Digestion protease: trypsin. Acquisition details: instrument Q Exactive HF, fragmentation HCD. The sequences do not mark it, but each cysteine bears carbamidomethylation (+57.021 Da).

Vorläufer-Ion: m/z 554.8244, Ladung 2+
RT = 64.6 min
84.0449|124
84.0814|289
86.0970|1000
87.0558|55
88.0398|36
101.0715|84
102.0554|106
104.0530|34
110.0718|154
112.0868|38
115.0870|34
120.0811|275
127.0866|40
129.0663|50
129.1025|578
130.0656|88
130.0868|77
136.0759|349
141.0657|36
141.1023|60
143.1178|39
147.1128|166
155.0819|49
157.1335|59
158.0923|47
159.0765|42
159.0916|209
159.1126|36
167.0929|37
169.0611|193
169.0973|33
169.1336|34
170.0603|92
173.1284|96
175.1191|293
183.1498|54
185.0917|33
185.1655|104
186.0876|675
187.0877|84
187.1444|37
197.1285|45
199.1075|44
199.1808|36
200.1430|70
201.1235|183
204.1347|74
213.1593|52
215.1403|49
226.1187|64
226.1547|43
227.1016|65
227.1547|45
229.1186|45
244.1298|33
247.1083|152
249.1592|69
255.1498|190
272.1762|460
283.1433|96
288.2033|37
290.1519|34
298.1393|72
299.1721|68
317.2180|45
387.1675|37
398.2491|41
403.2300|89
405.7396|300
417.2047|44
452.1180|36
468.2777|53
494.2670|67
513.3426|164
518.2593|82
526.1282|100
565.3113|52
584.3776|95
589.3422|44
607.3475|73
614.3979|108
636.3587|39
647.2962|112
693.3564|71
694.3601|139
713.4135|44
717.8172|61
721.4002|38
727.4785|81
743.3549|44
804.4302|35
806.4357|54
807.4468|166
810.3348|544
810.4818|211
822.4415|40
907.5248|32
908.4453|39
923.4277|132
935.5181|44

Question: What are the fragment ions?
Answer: 147.1128 (y1 +K), 204.1347 (y2 +G), 317.2180 (y3 +I), 513.3426 (y5 +PV), 584.3776 (y6 +A), 713.4135 (y7 +E), 810.4818 (y8 +P), 405.7396 (y8++), 186.0876 (b2 +GQ), 299.1721 (b3 +L), 693.3564 (b7), 129.1025 (y1-H2O), 130.0868 (y1-NH3), 169.0611 (b2-NH3), 158.0923 (a2), 298.1393 (int PEA), 607.3475 (int PEAPVI), 84.0449 (E-H2O immonium), 84.0814 (K-NH3 immonium), 86.0970 (L/I immonium), 101.0715 (Q immonium), 102.0554 (E immonium)

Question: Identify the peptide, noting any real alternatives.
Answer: GQLPEAPVIGK 99%

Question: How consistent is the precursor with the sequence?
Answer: Referenced to the computed m/z of 554.8217, the error is +4.9 ppm.

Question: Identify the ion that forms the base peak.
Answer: m/z 86.0970 is due to L/I immonium, that is, the immonium ion of leucine or isoleucine.

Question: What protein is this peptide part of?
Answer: Double-stranded RNA-specific adenosine deaminase (ADAR, P55265), residues 49 to 59.

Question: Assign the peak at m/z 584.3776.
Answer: m/z 584.3776 is y6: the last 6 residues (APVIGK), charge 1+.